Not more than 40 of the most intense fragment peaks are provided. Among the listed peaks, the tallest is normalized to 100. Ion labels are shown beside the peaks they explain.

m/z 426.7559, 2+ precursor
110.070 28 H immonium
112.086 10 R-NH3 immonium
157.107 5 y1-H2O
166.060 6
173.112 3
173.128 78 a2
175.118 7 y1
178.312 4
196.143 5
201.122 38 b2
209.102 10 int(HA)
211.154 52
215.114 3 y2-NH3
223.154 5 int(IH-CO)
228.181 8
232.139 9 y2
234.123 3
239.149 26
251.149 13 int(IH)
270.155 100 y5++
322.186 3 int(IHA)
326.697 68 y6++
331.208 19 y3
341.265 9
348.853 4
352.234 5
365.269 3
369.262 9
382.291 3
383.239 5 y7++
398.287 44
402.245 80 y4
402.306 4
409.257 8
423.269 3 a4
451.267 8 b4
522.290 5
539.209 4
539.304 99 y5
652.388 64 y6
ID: SIIHAVGR 0.99
Modified residues: none
Calculated monoisotopic mass: 851.4977 Da
Precursor mass error: -0.6 ppm
Backbone bonds with an ion: 7 of 7
Precursor neutral mass: 851.497 Da

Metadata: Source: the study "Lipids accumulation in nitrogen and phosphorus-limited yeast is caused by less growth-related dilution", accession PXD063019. Organisms in this study: Yarrowia lipolytica and Rhodotorula toruloides. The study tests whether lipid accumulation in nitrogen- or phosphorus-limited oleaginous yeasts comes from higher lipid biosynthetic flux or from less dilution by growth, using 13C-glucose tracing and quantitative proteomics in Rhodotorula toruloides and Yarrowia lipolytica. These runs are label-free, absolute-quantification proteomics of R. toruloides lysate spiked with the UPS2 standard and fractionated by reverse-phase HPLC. Sample conditions: strain: IFO0880; material: cells; method: label-free data-dependent acquisition, Orbitrap Fusion Lumos. For digestion, trypsin was used. Fragmentation technique: HCD.